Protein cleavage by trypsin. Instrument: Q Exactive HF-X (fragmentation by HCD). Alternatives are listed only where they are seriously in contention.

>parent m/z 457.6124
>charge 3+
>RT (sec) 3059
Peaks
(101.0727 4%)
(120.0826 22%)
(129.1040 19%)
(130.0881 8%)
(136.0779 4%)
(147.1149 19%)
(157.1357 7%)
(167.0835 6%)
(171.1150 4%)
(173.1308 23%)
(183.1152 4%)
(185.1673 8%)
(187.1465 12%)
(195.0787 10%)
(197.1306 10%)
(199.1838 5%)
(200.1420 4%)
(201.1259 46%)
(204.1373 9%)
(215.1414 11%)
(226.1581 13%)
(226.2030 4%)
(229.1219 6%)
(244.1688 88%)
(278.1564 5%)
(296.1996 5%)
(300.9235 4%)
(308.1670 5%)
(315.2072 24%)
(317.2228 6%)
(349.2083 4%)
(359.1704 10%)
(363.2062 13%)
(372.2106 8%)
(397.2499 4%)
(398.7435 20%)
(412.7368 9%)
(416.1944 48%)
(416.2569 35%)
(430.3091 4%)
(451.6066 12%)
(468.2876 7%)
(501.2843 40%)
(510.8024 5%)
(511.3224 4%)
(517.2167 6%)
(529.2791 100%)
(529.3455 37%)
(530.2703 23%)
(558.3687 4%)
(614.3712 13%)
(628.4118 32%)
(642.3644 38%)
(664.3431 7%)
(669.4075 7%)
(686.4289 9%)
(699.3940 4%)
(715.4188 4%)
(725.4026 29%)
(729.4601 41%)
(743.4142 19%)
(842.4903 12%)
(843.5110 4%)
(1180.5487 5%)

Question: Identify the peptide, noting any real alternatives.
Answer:
1. RSDGILTVLTAPK, very strong, 99%

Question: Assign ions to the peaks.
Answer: 129.1040 is y1-H2O; 130.0881 is y1-NH3; 147.1149 is y1; 171.1150 is internal GI; 173.1308 is internal TV-CO; 183.1152 is internal TV-H2O; 187.1465 is internal LT-CO; 197.1306 is internal LT-H2O; 201.1259 is internal TV; 215.1414 is internal LT; 226.1581 is y2-H2O; 244.1688 is y2; 315.2072 is y3; 359.1704 is b3; 363.2062 is b7-H2O++; 372.2106 is b7++; 412.7368 is b8-H2O++; 416.1944 is b4; 416.2569 is y4; 451.6066 is p-H2O+++; 501.2843 is a5; 529.2791 is b5; 529.3455 is y5; 614.3712 is a6; 628.4118 is y6; 642.3644 is b6; 715.4188 is a7; 725.4026 is b7-H2O; 729.4601 is y7; 743.4142 is b7; 842.4903 is b8

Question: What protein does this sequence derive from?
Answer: DNA polymerase III polC-type (KII88_07480, A0AB35G0L3, Leuconostoc gelidum), residues 270 to 282; the same sequence is also encoded elsewhere (other genes: 2).

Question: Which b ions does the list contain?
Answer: b3, b4, b5, b6, b7 and b8.